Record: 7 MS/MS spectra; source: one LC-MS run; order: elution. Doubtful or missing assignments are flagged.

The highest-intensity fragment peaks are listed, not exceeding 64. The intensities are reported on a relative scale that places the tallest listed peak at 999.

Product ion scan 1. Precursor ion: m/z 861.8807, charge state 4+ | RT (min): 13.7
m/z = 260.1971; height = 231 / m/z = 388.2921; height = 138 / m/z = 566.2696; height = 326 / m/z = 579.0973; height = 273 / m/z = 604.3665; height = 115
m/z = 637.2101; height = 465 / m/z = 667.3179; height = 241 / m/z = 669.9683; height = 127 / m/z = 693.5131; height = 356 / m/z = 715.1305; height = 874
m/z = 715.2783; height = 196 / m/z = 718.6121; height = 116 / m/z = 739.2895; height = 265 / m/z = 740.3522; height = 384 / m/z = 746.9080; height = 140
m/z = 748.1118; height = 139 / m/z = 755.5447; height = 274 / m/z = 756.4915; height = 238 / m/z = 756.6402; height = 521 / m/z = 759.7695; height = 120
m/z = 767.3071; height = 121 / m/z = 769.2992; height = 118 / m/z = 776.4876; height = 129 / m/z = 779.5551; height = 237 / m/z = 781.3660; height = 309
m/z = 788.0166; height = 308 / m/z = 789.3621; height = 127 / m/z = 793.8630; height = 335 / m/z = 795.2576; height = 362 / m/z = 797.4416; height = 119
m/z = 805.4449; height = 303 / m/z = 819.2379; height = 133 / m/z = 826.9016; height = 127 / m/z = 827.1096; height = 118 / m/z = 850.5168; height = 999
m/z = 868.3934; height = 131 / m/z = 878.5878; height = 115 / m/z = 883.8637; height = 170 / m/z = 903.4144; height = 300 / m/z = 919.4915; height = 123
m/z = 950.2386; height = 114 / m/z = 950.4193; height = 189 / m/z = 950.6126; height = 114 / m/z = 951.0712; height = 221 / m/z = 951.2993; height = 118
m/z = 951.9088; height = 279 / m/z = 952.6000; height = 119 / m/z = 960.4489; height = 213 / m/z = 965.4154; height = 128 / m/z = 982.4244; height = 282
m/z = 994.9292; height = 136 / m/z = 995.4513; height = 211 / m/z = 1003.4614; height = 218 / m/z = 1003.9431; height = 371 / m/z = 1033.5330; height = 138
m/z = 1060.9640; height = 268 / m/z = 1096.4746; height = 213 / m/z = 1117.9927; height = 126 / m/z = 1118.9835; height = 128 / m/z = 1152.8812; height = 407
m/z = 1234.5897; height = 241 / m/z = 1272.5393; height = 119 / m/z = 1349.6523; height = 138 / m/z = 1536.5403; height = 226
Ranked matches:
#1 GGGSGIHTNSNNNNNSNNNNNN(+0.98)SNNNSNTDKIK | low
#2 GGGSGIHTNSNNNNNSNNNN(+0.98)NNSNNNSNTDKIK | very low
#3 GGGSGIHTNSNNNNNSNNNNNNSN(+0.98)NNSNTDKIK | very low
#4 GGGSGIHTNSNNNNNSNNNNN(+0.98)NSNNNSNTDKIK | very low
Protein match: PH domain-containing protein DDB_G0275795 (DDB_G0275795, Q1ZXL0)
Precursor neutral mass: 3443.494 Da
Matched peaks for the leading candidate:
| m/z | ion |
|---|---|
| 1003.9431 | y18++ |
| 566.2696 | b7+ |
| 781.3660 | b9+ |
| 805.4449 | y7+ |
| 903.4144 | y16++ |
| 982.4244 | b11+ |
| 951.9088 | y17-NH3++ |
| 1060.9640 | y19++ |
| 667.3179 | b8+ |
| 1234.5897 | y11+ |
| 260.1971 | y2+ |
| 1096.4746 | b12+ |
| 1033.5330 | y9+ |
| 1349.6523 | y12+ |
| 388.2921 | y3+ |
| 994.9292 | y18-H2O++ |
| 868.3934 | b10+ |
| 965.4154 | b11-NH3+ |
| 789.3621 | y14++ |
| 1117.9927 | y20++ |
| 919.4915 | y8+ |
| 604.3665 | y5+ |

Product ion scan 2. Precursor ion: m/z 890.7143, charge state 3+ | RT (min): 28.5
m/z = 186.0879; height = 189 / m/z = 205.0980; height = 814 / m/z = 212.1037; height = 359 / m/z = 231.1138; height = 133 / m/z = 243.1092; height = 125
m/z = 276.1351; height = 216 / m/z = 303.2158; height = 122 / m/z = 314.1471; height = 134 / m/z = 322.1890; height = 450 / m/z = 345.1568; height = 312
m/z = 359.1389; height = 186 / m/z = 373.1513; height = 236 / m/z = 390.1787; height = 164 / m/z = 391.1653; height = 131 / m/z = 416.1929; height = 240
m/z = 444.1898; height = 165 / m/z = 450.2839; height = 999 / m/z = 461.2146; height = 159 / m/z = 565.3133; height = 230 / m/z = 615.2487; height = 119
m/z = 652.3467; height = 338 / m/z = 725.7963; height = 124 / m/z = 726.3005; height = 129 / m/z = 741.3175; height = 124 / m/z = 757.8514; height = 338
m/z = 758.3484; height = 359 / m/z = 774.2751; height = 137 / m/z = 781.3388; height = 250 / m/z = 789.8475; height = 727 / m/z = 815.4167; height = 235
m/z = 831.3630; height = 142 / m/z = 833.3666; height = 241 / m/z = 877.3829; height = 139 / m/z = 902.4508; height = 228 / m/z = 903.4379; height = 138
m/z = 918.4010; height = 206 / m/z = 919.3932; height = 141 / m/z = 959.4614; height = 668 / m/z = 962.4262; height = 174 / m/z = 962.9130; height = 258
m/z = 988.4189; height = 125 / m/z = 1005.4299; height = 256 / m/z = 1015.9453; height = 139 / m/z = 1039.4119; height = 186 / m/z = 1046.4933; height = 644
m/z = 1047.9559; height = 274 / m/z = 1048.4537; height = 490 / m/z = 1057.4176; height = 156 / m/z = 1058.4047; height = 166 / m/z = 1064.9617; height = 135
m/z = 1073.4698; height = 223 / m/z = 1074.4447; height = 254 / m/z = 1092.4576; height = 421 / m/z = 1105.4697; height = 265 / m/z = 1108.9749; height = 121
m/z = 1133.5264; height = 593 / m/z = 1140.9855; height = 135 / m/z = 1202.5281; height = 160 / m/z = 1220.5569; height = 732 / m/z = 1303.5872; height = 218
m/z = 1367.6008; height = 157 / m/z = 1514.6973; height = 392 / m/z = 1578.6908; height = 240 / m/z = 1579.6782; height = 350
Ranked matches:
#1 FGANANGN(+0.98)GNSSPNM(+15.99)SSSGSYSDFRK | low
#2 FGANAN(+0.98)GNGNSSPNM(+15.99)SSSGSYSDFRK | very low
#3 FGANANGNGN(+0.98)SSPNM(+15.99)SSSGSYSDFRK | very low
Protein match: PH domain-containing protein DDB_G0275795 (DDB_G0275795, Q1ZXL0)
Precursor neutral mass: 2669.121 Da
Matched peaks for the leading candidate:
| m/z | ion |
|---|---|
| 450.2839 | y3+ |
| 205.0980 | b2+ |
| 1220.5569 | y11+ |
| 789.8475 | y14++ |
| 959.4614 | y8+ |
| 1046.4933 | y9+ |
| 1133.5264 | y10+ |
| 1048.4537 | y20++ |
| 1514.6973 | y14-CH4SO+ |
| 212.1037 | internal PN |
| 758.3484 | y14-CH4SO++ isotope |
| 652.3467 | y5+ |
| 757.8514 | y14-CH4SO++ |
| 1105.4697 | y21++ |
| 1074.4447 | b12-H2O+ |
| 781.3388 | y14-NH3++ |
| 833.3666 | y15++ |
| 1578.6908 | y14+ |
| 373.1513 | b4-NH3+ |
| 815.4167 | y6+ |
| 565.3133 | y4+ |
| 902.4508 | y7+ |
| 276.1351 | b3+ |
| 186.0879 | internal AN |
| 359.1389 | internal PNM(+15.99) |
| 962.4262 | y18++ |
| 444.1898 | b5-NH3+ |
| 390.1787 | b4+ |
| 461.2146 | b5+ |
| 1367.6008 | y12+ |
| 1140.9855 | y22++ |
| 314.1471 | internal GANA |
| 243.1092 | internal GAN |
| 741.3175 | y13++ |
| 303.2158 | y2+ |
| 1108.9749 | y22-CH4SO++ |
| 615.2487 | b7-NH3+ |

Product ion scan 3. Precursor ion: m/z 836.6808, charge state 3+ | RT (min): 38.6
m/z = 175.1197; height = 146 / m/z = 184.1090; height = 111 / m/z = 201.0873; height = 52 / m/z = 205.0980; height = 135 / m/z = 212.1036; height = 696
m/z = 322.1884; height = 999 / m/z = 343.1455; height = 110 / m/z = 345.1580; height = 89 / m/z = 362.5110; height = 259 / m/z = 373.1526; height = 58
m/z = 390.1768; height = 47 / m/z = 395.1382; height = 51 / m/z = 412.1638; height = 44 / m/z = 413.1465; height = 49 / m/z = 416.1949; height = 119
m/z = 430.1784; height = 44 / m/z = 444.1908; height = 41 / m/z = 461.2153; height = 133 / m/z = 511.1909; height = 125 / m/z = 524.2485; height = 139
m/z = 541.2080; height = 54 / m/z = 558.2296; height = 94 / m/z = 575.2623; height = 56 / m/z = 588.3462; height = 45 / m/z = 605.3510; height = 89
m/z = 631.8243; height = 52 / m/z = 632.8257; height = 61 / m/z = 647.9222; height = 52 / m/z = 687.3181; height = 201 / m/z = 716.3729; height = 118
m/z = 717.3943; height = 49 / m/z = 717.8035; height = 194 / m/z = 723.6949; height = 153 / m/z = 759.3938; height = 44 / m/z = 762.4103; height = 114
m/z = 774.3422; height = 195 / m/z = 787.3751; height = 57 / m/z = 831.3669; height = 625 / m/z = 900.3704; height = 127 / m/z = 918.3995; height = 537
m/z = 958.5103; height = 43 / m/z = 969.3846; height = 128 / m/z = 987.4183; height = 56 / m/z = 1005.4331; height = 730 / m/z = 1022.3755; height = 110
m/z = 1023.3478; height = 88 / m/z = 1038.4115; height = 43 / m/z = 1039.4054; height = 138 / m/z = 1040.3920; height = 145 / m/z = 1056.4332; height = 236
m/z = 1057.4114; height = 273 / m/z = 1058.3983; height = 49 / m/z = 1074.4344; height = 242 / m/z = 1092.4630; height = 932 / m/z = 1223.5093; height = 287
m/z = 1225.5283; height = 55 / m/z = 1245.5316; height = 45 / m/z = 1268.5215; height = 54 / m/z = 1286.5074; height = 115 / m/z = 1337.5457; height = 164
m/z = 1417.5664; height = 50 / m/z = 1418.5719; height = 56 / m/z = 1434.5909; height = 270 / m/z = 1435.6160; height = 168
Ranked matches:
#1 FGANAN(-17.03)GNGNSSPNMSSSGSYSDFR | very low
#2 FGANANGN(-17.03)GNSSPNMSSSGSYSDFR | very low
#3 FGANANGNGN(-17.03)SSPNMSSSGSYSDFR | very low
Precursor neutral mass: 2507.021 Da
Matched peaks for the leading candidate:
| m/z | ion |
|---|---|
| 322.1884 | y2+ |
| 1092.4630 | y10+ |
| 1005.4331 | y9+ |
| 212.1036 | internal PN |
| 831.3669 | y7+ |
| 918.3995 | y8+ |
| 1223.5093 | y11+ |
| 1057.4114 | b12-NH3+ |
| 1434.5909 | y13+ |
| 1074.4344 | b12+ |
| 687.3181 | y5+ |
| 774.3422 | y6+ |
| 717.8035 | y13++ |
| 1337.5457 | y12+ |
| 175.1197 | y1+ |
| 524.2485 | y4+ |
| 205.0980 | b2+ |
| 461.2153 | b5+ |
| 969.3846 | b11-H2O+ |
| 900.3704 | b10+ |
| 184.1090 | internal PN-CO |
| 343.1455 | internal PNM |
| 558.2296 | b6+ |
| 373.1526 | b4-NH3+ |
| 1418.5719 | y13-NH3+ isotope |
| 987.4183 | y9-H2O+ |
| 541.2080 | b6-NH3+ |
| 1417.5664 | y13-NH3+ |
| 390.1768 | b4+ |
| 430.1784 | internal SPNM |
| 444.1908 | b5-NH3+ |

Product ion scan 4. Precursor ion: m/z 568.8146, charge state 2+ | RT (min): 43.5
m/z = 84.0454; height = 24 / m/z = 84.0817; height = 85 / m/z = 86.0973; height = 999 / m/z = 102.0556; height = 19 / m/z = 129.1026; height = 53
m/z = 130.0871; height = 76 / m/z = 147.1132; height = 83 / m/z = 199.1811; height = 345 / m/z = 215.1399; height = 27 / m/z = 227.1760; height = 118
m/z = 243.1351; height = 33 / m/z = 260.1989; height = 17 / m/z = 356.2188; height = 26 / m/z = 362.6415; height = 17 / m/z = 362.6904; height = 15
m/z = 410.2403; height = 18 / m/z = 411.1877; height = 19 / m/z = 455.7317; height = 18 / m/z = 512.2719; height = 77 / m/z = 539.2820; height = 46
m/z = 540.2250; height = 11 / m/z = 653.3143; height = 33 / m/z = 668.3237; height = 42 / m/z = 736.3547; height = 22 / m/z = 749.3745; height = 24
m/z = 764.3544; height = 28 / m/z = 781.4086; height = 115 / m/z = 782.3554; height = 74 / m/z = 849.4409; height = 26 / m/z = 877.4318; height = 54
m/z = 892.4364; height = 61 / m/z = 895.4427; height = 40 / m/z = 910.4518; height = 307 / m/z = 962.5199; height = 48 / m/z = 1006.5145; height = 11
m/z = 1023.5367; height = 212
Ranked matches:
#1 ILELEEQLK with a sodium ion in place of a proton (+21.982 Da) (unlocalised) | fairly high
Protein match: PH domain-containing protein DDB_G0275795 (DDB_G0275795, Q1ZXL0)
Precursor neutral mass: 1135.615 Da
Matched peaks:
| m/z | ion |
|---|---|
| 86.0973 | immonium L/I |
| 199.1811 | a2+ |
| 910.4518 | y7+ |
| 1023.5367 | y8+ |
| 227.1760 | b2+ |
| 781.4086 | y6+ |
| 84.0817 | immonium K-NH3 |
| 147.1132 | y1+ |
| 512.2719 | y8++ |
| 130.0871 | y1-NH3+ |
| 892.4364 | y7-H2O+ |
| 877.4318 | b7+ |
| 129.1026 | y1-H2O+ |
| 539.2820 | y4+ |
| 668.3237 | y5+ |
| 243.1351 | internal LE |
| 215.1399 | internal LE-CO |
| 849.4409 | a7+ |
| 356.2188 | b3+ |
| 749.3745 | b6+ |
| 84.0454 | immonium E-H2O |
| 102.0556 | immonium E |
| 455.7317 | y7++ |
| 260.1989 | y2+ |
| 1006.5145 | y8-NH3+ |

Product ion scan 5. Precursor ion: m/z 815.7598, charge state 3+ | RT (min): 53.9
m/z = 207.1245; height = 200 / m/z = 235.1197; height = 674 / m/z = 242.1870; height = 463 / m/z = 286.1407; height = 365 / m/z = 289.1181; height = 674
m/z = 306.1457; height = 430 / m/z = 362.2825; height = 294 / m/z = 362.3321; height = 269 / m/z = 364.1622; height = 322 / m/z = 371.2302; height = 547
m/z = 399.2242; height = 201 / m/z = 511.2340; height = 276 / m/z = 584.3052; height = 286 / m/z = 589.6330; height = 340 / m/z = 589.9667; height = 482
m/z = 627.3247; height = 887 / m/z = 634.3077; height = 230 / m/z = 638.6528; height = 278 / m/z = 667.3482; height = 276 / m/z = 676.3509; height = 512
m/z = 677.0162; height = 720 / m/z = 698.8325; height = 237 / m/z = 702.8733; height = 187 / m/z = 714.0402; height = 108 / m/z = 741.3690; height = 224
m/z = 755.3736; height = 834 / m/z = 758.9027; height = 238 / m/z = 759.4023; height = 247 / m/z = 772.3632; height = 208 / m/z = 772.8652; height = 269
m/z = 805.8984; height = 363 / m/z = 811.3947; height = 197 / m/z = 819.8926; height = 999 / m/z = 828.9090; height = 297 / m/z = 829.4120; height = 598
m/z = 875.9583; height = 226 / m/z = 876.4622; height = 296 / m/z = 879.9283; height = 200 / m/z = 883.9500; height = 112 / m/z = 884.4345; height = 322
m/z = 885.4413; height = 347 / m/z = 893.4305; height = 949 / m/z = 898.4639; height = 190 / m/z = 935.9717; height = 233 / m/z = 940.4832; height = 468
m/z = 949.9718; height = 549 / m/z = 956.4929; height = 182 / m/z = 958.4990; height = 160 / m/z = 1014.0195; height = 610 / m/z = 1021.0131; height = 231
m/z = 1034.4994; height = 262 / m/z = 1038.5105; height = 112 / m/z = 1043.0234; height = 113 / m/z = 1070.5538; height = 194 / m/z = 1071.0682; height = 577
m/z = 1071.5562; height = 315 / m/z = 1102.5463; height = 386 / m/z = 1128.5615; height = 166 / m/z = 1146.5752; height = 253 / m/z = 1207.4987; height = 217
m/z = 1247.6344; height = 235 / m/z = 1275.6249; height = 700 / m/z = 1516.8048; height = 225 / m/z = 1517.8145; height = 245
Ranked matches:
#1 IKELESSRPVETFPHEFLWT | fairly high
Calculated monoisotopic mass: 2444.2376 Da
Matched intensity: 20%
Cleavages seen: 7 of 19
Protein match: PH domain-containing protein DDB_G0275795 (DDB_G0275795, Q1ZXL0)
Precursor neutral mass: 2444.258 Da
Specificity: one end was not made by the enzyme
Matched peaks:
| m/z | ion |
|---|---|
| 1014.0195 | b17++ |
| 371.2302 | b3+ |
| 940.4832 | b16++ |
| 242.1870 | b2+ |
| 306.1457 | y2+ |
| 1102.5463 | y18++ |
| 876.4622 | b15++ isotope |
| 759.4023 | b13++ isotope |
| 1517.8145 | b13+ isotope |
| 758.9027 | b13++ |
| 875.9583 | b15++ |
| 1516.8048 | b13+ |
| 1070.5538 | b18++ |

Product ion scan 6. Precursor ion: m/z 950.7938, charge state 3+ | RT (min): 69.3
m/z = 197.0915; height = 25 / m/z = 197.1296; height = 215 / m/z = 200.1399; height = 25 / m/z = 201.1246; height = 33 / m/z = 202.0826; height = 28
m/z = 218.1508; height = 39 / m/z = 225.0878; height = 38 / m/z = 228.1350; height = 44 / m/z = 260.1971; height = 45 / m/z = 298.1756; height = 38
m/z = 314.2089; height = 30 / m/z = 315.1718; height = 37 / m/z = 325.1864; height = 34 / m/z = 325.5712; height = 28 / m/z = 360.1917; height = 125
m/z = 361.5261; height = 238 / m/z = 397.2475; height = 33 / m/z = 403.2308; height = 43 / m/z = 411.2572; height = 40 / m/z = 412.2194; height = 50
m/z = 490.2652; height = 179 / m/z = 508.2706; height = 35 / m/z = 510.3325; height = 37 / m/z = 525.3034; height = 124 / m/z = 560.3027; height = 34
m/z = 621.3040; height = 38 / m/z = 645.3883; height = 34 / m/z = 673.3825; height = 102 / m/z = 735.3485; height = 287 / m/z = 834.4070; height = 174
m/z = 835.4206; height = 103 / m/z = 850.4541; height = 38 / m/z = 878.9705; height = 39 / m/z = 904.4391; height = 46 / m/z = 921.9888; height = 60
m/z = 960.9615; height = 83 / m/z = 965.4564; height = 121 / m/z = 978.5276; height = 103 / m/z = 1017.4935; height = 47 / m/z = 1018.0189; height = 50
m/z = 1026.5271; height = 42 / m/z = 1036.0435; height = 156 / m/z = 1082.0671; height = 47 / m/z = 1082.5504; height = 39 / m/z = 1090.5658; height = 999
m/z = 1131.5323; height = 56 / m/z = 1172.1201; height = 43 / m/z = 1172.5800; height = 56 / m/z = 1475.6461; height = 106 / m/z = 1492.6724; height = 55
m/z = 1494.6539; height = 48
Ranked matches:
#1 SPLNLFDTAN(+0.98)GIIGNNNQMVNMSNAAK as its M+1 isotope | fairly high
Calculated monoisotopic mass: 2848.3484 Da
Matched intensity: 31%
Cleavages seen: 12 of 26
Protein match: Major vault protein alpha (mvpA, P34118)
Precursor neutral mass: 2849.360 Da (M+1 peak)
Matched peaks:
| m/z | ion |
|---|---|
| 735.3485 | y7+ |
| 490.2652 | y5+ |
| 834.4070 | y8+ |
| 525.3034 | b5+ |
| 965.4564 | y9+ |
| 1475.6461 | y14-NH3+ |
| 1131.5323 | b11+ |
| 1492.6724 | y14+ |
| 412.2194 | b4+ |
| 403.2308 | y4+ |
| 218.1508 | y2+ |
| 621.3040 | y6+ |
| 298.1756 | b3+ |
| 325.1864 | internal PLN |
| 201.1246 | y2-NH3+ |
| 200.1399 | y2-H2O+ |

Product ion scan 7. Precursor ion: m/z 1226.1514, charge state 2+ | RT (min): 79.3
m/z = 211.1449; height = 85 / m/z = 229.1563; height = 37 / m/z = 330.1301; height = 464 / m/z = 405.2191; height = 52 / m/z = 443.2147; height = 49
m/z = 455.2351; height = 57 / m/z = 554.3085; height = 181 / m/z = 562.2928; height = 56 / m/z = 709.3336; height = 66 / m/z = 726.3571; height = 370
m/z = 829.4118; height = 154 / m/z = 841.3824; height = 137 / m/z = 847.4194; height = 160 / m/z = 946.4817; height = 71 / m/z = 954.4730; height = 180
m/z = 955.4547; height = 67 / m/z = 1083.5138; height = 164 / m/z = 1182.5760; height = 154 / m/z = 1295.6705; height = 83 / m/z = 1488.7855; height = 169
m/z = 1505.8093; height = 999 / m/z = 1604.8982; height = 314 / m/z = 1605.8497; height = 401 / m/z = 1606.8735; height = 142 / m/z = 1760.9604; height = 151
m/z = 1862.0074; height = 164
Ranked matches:
#1 GE(+14.02)ELFTGVVPILVELDGDVNGHK | low
#2 GEE(+14.02)LFTGVVPILVELDGDVNGHK | low
Protein match: Green fluorescent protein (GFP, P42212)
Precursor neutral mass: 2450.288 Da
Matched peaks for the leading candidate:
| m/z | ion |
|---|---|
| 1505.8093 | y14+ |
| 330.1301 | b3+ |
| 726.3571 | y7+ |
| 554.3085 | y5+ |
| 954.4730 | y9+ |
| 1488.7855 | y14-NH3+ |
| 1083.5138 | y10+ |
| 1862.0074 | y18+ |
| 847.4194 | b8+ |
| 1182.5760 | y11+ |
| 829.4118 | b8-H2O+ |
| 1760.9604 | y17+ |
| 841.3824 | y8+ |
| 211.1449 | internal PI |
| 1295.6705 | y12+ |
| 946.4817 | b9+ |
| 709.3336 | y7-NH3+ |
| 455.2351 | y4+ |
| 443.2147 | b4+ |

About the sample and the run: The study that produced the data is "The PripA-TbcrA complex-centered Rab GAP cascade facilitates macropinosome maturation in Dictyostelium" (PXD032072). The sample was sourced from Dictyostelium discoideum. The study identifies the PripA-TbcrA complex acting as a Rab GAP cascade during macropinosome maturation in Dictyostelium. Proteins bound to PripA-GFP were pulled down with anti-GFP beads, separated by SDS-PAGE, and each lane was cut into three slices for LC-MS/MS. Protein cleavage by trypsin. Instrument used: Q Exactive. Fragmentation used: HCD.